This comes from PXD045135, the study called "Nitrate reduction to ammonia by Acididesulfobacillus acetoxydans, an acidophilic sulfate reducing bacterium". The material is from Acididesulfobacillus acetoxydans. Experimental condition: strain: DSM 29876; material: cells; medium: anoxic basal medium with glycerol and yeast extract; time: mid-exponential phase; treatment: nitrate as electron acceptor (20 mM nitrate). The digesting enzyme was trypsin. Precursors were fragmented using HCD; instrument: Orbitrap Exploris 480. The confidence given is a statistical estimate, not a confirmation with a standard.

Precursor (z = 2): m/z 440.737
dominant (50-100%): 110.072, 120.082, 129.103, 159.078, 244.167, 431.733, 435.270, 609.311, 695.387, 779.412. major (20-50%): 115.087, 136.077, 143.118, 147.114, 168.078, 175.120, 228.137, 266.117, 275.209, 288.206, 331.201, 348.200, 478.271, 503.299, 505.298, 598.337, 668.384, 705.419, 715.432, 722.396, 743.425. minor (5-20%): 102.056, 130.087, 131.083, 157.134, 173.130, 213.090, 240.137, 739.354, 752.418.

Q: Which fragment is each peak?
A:
120.082 → imm(F)
129.103 → y1-H2O
130.087 → y1-NH3
131.083 → a2
147.114 → y1
159.078 → b2
244.167 → y2
331.201 → y3
431.733 → p-H2O 2+
478.271 → y4
609.311 → y5
722.396 → y6
779.412 → y7

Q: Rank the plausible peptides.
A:
#1 TGLMFSPK (0.99)

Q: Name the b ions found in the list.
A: b2.

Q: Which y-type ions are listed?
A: y1, y2, y3, y4, y5, y6 and y7.